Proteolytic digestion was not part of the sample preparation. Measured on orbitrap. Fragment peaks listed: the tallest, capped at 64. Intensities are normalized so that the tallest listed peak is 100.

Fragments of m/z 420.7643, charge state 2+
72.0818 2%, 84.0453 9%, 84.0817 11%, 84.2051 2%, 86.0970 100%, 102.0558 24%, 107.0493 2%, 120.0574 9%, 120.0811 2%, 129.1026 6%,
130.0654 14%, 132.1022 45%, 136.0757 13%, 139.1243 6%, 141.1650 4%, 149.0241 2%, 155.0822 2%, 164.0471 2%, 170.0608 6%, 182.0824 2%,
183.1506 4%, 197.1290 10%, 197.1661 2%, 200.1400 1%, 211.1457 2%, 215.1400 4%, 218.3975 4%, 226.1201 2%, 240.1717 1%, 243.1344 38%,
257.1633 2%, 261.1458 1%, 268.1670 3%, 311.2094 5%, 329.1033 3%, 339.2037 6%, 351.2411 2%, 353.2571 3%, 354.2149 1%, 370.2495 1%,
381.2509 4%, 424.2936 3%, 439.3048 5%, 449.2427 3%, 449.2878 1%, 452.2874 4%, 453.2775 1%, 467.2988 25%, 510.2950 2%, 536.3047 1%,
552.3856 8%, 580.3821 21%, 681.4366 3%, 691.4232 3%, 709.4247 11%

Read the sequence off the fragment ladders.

Neutral precursor mass: 839.514 Da, from m/z 420.7643 at charge 2+.

The b-ion series, read from the N-terminus, with a start of 1.007 (one proton):
b2 200.1400: +199.1327 = maybe A + K; order not shown
b3 257.1633: +57.0233 = G
b4 354.2149: +97.0516 = P
b5 467.2988: +113.0839 = L/I
b6 580.3821: +113.0833 = L/I
b7 709.4247: +129.0426 = E
Interval from the last b ion to the full peptide (MH+ less H2O): 113.09 = L/I

Together the steps give {199.1327}GPLLEL, with each open stretch written as its mass. L stands for leucine or isoleucine, which have the same mass.

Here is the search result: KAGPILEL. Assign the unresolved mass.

Gap 199.1327 -> KA (199.132)
Calculated mass 839.512 Da; observed 839.514 Da.

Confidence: 0.98
Peak identities: {"L/I immonium": 86.0970, "y1": 132.1022, "y2-H2O": 243.1344, "b5": 467.2988, "E immonium": 102.0558, "b6": 580.3821, "K-NH3 immonium": 84.0817, "b7": 709.4247, "E-H2O immonium": 84.0453, "a6": 552.3856, "internal AGPI": 339.2037, "a5": 439.3048, "internal GPIL": 381.2509, "internal PI-CO": 183.1506, "b7-H2O": 691.4232, "internal GPI": 268.1670, "b3": 257.1633, "internal PI": 211.1457, "internal AGP": 226.1201, "internal GP": 155.0822, "y2": 261.1458, "b4": 354.2149, "b5-H2O": 449.2878, "b2": 200.1400}